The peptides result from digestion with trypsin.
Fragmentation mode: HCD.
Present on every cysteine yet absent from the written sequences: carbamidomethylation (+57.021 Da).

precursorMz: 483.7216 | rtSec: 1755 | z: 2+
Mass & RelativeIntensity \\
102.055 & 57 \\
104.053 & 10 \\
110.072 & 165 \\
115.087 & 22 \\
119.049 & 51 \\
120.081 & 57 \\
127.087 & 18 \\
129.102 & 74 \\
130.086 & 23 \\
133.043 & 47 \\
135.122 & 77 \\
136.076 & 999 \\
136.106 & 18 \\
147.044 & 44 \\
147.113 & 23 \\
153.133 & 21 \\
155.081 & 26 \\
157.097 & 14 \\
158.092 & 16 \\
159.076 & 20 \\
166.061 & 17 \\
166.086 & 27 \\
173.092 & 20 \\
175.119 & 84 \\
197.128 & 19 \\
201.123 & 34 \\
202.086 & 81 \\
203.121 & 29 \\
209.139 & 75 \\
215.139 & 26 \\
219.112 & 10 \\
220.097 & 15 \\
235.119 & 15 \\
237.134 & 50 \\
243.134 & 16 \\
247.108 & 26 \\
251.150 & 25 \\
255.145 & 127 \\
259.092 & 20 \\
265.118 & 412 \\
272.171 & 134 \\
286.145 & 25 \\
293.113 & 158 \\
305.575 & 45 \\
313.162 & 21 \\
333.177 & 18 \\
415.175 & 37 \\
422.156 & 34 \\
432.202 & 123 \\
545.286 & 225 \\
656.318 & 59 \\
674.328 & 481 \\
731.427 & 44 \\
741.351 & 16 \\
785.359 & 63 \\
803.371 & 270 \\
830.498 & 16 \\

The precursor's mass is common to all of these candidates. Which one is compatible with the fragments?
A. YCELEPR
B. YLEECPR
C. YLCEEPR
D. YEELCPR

Choose D, YEELCPR.

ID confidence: almost certain
Identified fragments: 102.055 is Imm-E, 133.043 is Imm-C(cam), 136.076 is Imm-Y, 158.092 is y1-NH3, 175.119 is y1, 215.139 is internal-EL-CO, 243.134 is internal-EL, 255.145 is y2-NH3, 259.092 is internal-EE, 265.118 is a2, 272.171 is y2, 293.113 is b2, 415.175 is y3-NH3, 422.156 is b3, 432.202 is y3, 545.286 is y4, 656.318 is y5-H2O, 674.328 is y5, 785.359 is y6-H2O, 803.371 is y6